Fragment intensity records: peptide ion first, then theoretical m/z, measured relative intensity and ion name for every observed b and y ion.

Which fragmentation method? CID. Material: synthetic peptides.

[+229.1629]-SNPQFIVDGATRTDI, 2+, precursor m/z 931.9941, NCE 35
317.202 3 b1
431.245 12 b2
504.278 2 y4
528.298 3 b3
605.325 2 y5
656.357 10 b4
716.875 3 y13^2
733.384 99 y7
758.409 10 b12^2
773.897 9 y14^2
803.425 16 b5
808.933 5 b13^2
848.411 7 y8
866.447 100 b14^2
916.509 11 b6
947.479 7 y9
1015.577 11 b7
1060.563 7 y10
1130.604 94 b8
1187.626 2 b9
1207.632 6 y11
1258.663 3 b10
1432.743 15 y13
1546.786 4 y14

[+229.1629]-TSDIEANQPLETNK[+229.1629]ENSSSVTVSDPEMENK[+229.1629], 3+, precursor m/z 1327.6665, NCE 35
376.276 2 y1
490.319 5 y2
533.277 14 b3
589.782 1 y8^2
619.361 4 y3
646.361 4 b4
739.374 2 y11^2
750.402 6 y4
775.404 11 b5
826.406 1 y13^2
846.441 5 b6
869.922 4 y14^2
879.444 2 y5
926.943 2 y15^2
960.484 9 b7
976.497 100 y6
991.465 3 y16^2
1000.539 6 b14^2
1065.060 7 b15^2
1088.542 22 b8
1091.524 5 y7
1122.081 9 b16^2
1165.597 7 b17^2
1178.556 14 y8
1185.595 3 b9
1209.113 14 b18^2
1227.115 13 y18^2
1252.630 13 b19^2
1277.625 31 y9
1298.679 11 b10
1302.164 13 b20^2
1342.160 3 y20^2
1352.688 5 b21^2
1378.672 12 y10
1398.702 4 y21^2
1402.222 3 b22^2
1427.722 7 b11
1445.738 6 b23^2
1447.229 13 y22^2
1477.741 4 y11
1503.251 93 b24^2
1511.258 4 y23^2
1551.778 2 b25^2
1564.773 4 y12
1568.279 3 y24^2
1603.798 6 y25^2
1616.299 3 b26^2
1642.812 1 b13
1651.805 3 y13
1668.319 8 y26^2
1681.819 2 b27^2
1724.861 7 y27^2
1738.837 3 y14
1746.340 2 b28^2
1782.375 1 y28^2
1803.362 6 b29^2
1852.880 3 y15
1981.922 1 y16

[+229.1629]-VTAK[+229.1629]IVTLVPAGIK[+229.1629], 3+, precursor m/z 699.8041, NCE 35
329.239 2 b1
357.739 4 y5^2
376.276 10 y1
430.286 4 b2
486.336 8 b5^2
489.360 3 y2
535.871 21 b6^2
546.381 8 y3
586.394 24 b7^2
617.418 5 y4
642.936 92 b8^2
692.471 75 b9^2
714.471 100 y5
776.516 4 b11^2
805.026 3 b12^2
813.540 8 y6
861.568 3 b13^2
885.087 6 y13^2
926.624 3 y7
971.665 11 b5
1027.671 9 y8
1070.734 1 b6
1126.740 2 y9
1239.824 1 y10
1383.934 4 b9

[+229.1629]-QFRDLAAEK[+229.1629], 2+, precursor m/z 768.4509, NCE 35
358.229 16 b1
376.276 100 y1
480.777 10 b6^2
505.318 48 y2
516.295 10 b7^2
576.355 24 y3
580.817 36 b8^2
589.840 18 y8^2
647.393 34 y4
661.398 56 b3
776.425 80 b4
875.504 52 y6
889.509 6 b5
960.546 18 b6
1031.605 32 y7
1160.626 98 b8
1178.673 32 y8

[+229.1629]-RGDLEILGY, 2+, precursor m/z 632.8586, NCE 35
182.081 2 y1
239.103 6 y2
336.206 2 b4^2
352.187 4 y3
386.271 4 b1
400.727 50 b5^2
443.293 12 b2
457.269 38 b6^2
465.271 2 y4
513.811 100 b7^2
542.322 39 b8^2
558.320 19 b3
671.404 3 b4
707.397 3 y6
800.446 15 b5
913.530 24 b6
1026.615 12 b7
1083.636 4 b8

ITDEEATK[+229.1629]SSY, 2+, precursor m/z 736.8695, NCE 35
269.113 2 y2
330.166 4 b3
356.145 9 y3
443.248 3 y6^2
459.209 8 b4
507.769 2 y7^2
559.301 28 b8^2
572.290 5 y8^2
588.251 9 b5
602.817 14 b9^2
629.804 6 y9^2
646.333 100 b10^2
659.288 12 b6
680.328 4 y10^2
713.403 22 y4
760.336 4 b7
814.451 22 y5
885.488 17 y6
1014.531 8 y7
1117.594 40 b8
1143.573 3 y8
1204.626 5 b9
1258.600 3 y9

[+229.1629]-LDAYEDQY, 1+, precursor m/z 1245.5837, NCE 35
458.281 20 b2
529.318 9 b3
692.382 12 b4
821.424 20 b5
936.451 100 b6
1064.510 34 b7

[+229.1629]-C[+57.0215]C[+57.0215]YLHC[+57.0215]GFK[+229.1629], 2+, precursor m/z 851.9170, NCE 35
376.276 63 y1
390.201 18 b1
439.231 4 y5^2
523.344 10 y2
550.232 26 b2
562.238 8 b6^2
577.305 31 y7^2
580.366 39 y3
590.749 11 b7^2
657.320 17 y8^2
664.283 9 b8^2
713.295 48 b3
740.396 75 y4
826.379 100 b4
877.455 66 y5
963.438 45 b5
990.539 40 y6
1123.469 17 b6
1153.603 26 y7
1180.490 7 b7
1313.633 18 y8
1327.558 33 b8

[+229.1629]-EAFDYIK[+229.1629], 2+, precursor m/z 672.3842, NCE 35
359.213 18 b1
376.276 30 y1
430.250 15 b2
457.763 2 y5^2
489.360 13 y2
577.318 13 b3
652.423 87 y3
692.345 100 b4
767.450 15 y4
855.409 19 b5
914.518 17 y5
968.493 21 b6
985.556 22 y6

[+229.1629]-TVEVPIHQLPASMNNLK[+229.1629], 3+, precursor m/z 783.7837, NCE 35
376.276 18 y1
430.286 3 b2
489.360 10 y2
503.781 31 y7^2
552.308 15 y8^2
559.329 10 b3
567.329 100 b8^2
603.403 8 y3
608.850 5 y9^2
623.871 74 b9^2
658.397 15 b4
672.398 8 b10^2
707.916 13 b11^2
717.446 15 y4
741.408 18 y11^2
755.450 13 b5
816.953 3 b13^2
846.477 5 y13^2
848.486 8 y5
868.534 26 b6
873.974 5 b14^2
896.011 5 y14^2
930.996 5 b15^2
935.518 8 y6
960.532 3 y15^2
987.538 13 b16^2
1005.593 10 b7
1006.555 8 y7
1103.608 82 y8
1133.652 3 b8
1216.692 10 y9
1246.736 5 b9
1344.751 3 y10

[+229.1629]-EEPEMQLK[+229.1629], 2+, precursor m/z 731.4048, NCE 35
359.213 24 b1
374.733 2 y4^2
376.276 24 y1
488.255 65 b2
489.360 20 y2
585.308 1 b3
617.418 10 y3
714.351 21 b4
748.459 19 y4
845.391 8 b5
877.501 3 y5
973.450 22 b6
974.554 100 y6
1086.534 21 b7
1103.597 21 y7

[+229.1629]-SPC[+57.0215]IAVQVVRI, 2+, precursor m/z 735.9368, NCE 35
317.202 37 b1
486.340 3 y4
574.286 13 b3
577.839 7 y10^2
614.398 13 y5
670.390 67 b10^2
687.370 20 b4
713.467 27 y6
758.407 27 b5
784.504 20 y7
857.475 20 b6
897.588 10 y8
985.534 17 b7
1057.619 7 y9
1084.602 10 b8
1154.671 100 y10
1183.671 7 b9